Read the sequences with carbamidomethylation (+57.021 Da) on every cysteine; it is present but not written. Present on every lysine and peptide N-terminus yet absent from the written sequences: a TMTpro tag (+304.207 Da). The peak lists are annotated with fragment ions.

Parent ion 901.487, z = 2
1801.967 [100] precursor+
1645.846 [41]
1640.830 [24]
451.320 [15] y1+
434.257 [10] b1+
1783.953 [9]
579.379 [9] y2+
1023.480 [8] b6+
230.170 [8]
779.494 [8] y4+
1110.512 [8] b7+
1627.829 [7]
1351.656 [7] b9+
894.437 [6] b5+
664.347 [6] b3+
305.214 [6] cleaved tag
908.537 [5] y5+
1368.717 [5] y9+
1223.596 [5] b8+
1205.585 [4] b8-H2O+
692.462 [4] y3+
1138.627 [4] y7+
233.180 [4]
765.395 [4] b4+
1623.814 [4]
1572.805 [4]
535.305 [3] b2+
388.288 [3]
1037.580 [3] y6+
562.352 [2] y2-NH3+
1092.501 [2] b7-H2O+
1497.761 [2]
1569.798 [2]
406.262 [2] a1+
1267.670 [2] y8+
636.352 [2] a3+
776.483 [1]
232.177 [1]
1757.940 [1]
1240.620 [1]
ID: ETETEESLQK
Certainty: 0.99
Modified residues: only the fixed ones | Elemental formula: C64[13C]14H130N14[15N]4O29 | Explained intensity: 67% | From protein: Guanylate kinase (GUK1, A0A9F2WJ46) | Observed mass: 1800.959 Da | Residues the ladder does not order: none

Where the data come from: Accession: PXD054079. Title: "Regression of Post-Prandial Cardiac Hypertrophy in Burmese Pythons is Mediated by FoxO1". Sample organism: Python bivittatus. The sample: material: heart ventricle tissue; mixed: pooled feeding timepoints (TMT multiplex). Proteins were digested with trypsin. Recorded on Q Exactive HF-X. Fragment peaks have been charge-reduced to 1+ wherever their charge could be determined.